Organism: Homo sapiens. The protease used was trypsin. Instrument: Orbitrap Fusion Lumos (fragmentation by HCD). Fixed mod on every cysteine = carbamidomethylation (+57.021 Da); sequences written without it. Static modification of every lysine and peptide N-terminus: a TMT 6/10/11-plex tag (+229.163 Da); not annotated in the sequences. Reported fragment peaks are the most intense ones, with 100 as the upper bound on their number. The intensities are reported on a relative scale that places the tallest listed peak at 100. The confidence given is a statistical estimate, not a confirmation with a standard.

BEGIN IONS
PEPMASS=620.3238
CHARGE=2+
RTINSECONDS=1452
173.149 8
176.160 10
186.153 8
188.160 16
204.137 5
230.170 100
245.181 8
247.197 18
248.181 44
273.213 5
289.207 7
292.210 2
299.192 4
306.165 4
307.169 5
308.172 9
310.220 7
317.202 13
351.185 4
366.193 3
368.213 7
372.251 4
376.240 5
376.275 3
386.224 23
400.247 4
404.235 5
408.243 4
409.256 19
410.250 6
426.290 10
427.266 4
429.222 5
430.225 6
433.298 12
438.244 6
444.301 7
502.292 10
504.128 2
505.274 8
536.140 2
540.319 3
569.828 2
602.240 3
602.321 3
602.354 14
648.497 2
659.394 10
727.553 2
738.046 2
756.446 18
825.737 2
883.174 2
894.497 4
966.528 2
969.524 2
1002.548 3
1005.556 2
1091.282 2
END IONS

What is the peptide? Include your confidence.
SS(ph)PPEGK
Assignment confidence: 98%

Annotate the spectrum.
[(376.275, "y1"), (433.298, "y2"), (659.394, "y4"), (756.446, "y5"), (317.202, "b1"), (386.224, "b2-H3PO4"), (289.207, "a1"), (230.170, "tag ion")]